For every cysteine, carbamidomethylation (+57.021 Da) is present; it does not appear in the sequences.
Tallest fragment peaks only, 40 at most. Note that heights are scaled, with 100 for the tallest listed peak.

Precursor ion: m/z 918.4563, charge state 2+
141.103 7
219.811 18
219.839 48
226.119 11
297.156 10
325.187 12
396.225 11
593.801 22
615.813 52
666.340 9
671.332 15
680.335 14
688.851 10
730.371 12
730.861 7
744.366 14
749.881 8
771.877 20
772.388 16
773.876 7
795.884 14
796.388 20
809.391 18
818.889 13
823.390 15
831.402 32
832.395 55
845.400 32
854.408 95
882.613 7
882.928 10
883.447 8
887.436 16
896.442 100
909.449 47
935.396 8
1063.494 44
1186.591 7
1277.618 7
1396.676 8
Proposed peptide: APQVYTIPPPKEQMAK with a calcium ion in place of two protons (+37.947 Da) (unlocalised) (confidence 90%)
Ions assigned: 141.10 = a(2)+; 297.16 = b(3)+; 325.19 = int(PQV); 396.23 = b(4)+; 671.33 = b(12)-H2O++; 680.34 = b(12)++; 744.37 = b(13)++; 845.40 = b(15)++; 882.93 = y(15)++; 909.45 = precursor-H2O++; 1063.49 = y(9)+; 1277.62 = y(11)+

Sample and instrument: The sample was obtained from Saccharomyces cerevisiae. The sample: strain: BY4741; material: anti-HA immunoprecipitate of cell lysate; genotype: wild type; treatment: anti-HA immunoprecipitation; medium: YPD; extract: in-gel tryptic digest. Protease used: trypsin. The instrument in this experiment was Q Exactive HF; ions were fragmented by HCD.